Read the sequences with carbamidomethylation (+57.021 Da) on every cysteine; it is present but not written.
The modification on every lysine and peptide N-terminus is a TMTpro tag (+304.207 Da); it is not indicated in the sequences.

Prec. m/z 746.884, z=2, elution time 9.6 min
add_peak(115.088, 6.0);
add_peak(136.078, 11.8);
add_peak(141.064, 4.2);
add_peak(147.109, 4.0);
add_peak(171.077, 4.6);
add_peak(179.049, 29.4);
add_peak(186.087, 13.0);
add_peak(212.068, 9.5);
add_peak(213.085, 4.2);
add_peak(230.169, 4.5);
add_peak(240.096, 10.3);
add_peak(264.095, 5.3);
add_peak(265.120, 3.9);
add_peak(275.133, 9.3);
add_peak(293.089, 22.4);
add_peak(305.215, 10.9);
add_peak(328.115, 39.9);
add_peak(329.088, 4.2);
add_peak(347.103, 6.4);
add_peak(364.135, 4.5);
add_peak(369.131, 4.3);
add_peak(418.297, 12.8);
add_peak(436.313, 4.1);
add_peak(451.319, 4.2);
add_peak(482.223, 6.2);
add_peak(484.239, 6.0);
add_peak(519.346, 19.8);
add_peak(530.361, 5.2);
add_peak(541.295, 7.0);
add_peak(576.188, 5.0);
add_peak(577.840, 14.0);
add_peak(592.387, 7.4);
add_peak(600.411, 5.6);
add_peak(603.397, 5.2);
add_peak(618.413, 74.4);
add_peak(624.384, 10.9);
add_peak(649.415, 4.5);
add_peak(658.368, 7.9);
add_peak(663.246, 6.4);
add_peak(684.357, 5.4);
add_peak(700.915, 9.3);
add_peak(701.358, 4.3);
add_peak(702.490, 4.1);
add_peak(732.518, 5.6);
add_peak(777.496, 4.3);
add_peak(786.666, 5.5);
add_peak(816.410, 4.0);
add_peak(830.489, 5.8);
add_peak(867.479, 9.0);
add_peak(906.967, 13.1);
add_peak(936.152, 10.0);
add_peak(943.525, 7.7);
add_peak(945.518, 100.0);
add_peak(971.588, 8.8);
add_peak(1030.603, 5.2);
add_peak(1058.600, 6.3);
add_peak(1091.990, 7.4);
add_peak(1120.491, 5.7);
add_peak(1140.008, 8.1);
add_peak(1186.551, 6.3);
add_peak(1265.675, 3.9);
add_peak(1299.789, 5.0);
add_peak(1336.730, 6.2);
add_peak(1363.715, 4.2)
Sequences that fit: {"LTVPDDIAANC": "99%"}
Calculated monoisotopic mass: 1491.7564 Da
Bond coverage: 8 of 10
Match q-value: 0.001
Protein match: N(G),N(G)-dimethylarginine dimethylaminohydrolase 1 (DDAH1, O94760)
Location: 212-222
Species: Homo sapiens
Observed mass: 1491.753 Da
Order not shown by the fragments: P4-D5
Fragment assignments:
add_peak(115.088, 6.0) [unknown];
add_peak(136.078, 11.8) [unknown];
add_peak(141.064, 4.2) [unknown];
add_peak(147.109, 4.0) [unknown];
add_peak(171.077, 4.6) [unknown];
add_peak(179.049, 29.4) [y1];
add_peak(186.087, 13.0) [AN internal];
add_peak(212.068, 9.5) [unknown];
add_peak(213.085, 4.2) [PD internal];
add_peak(230.169, 4.5) [unknown];
add_peak(240.096, 10.3) [unknown];
add_peak(264.095, 5.3) [unknown];
add_peak(265.120, 3.9) [unknown];
add_peak(275.133, 9.3) [unknown];
add_peak(293.089, 22.4) [y2];
add_peak(305.215, 10.9) [tag ion];
add_peak(328.115, 39.9) [PDD internal];
add_peak(329.088, 4.2) [unknown];
add_peak(347.103, 6.4) [y3-NH3];
add_peak(364.135, 4.5) [unknown];
add_peak(369.131, 4.3) [unknown];
add_peak(418.297, 12.8) [b1];
add_peak(436.313, 4.1) [unknown];
add_peak(451.319, 4.2) [unknown];
add_peak(482.223, 6.2) [unknown];
add_peak(484.239, 6.0) [unknown];
add_peak(519.346, 19.8) [b2];
add_peak(530.361, 5.2) [unknown];
add_peak(541.295, 7.0) [unknown];
add_peak(576.188, 5.0) [unknown];
add_peak(577.840, 14.0) [unknown];
add_peak(592.387, 7.4) [unknown];
add_peak(600.411, 5.6) [b3-H2O];
add_peak(603.397, 5.2) [unknown];
add_peak(618.413, 74.4) [b3];
add_peak(624.384, 10.9) [unknown];
add_peak(649.415, 4.5) [unknown];
add_peak(658.368, 7.9) [unknown];
add_peak(663.246, 6.4) [unknown];
add_peak(684.357, 5.4) [unknown];
add_peak(700.915, 9.3) [unknown];
add_peak(701.358, 4.3) [unknown];
add_peak(702.490, 4.1) [unknown];
add_peak(732.518, 5.6) [unknown];
add_peak(777.496, 4.3) [unknown];
add_peak(786.666, 5.5) [unknown];
add_peak(816.410, 4.0) [unknown];
add_peak(830.489, 5.8) [b5];
add_peak(867.479, 9.0) [unknown];
add_peak(906.967, 13.1) [unknown];
add_peak(936.152, 10.0) [unknown];
add_peak(943.525, 7.7) [unknown];
add_peak(945.518, 100.0) [b6];
add_peak(971.588, 8.8) [unknown];
add_peak(1030.603, 5.2) [a7];
add_peak(1058.600, 6.3) [b7];
add_peak(1091.990, 7.4) [unknown];
add_peak(1120.491, 5.7) [unknown];
add_peak(1140.008, 8.1) [unknown];
add_peak(1186.551, 6.3) [unknown];
add_peak(1265.675, 3.9) [unknown];
add_peak(1299.789, 5.0) [unknown];
add_peak(1336.730, 6.2) [unknown];
add_peak(1363.715, 4.2) [unknown]

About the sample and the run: Source species: Homo sapiens. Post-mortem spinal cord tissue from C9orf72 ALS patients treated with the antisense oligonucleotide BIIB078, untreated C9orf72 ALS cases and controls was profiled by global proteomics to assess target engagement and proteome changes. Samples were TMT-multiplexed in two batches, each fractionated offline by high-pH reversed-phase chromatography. Experimental condition: run type: fraction series; material: spinal cord tissue; extract: high-pH reversed-phase peptide fraction; fraction: 62. Protease: trypsin. Mass spectrometer: Orbitrap Astral. Fragmentation method: HCD.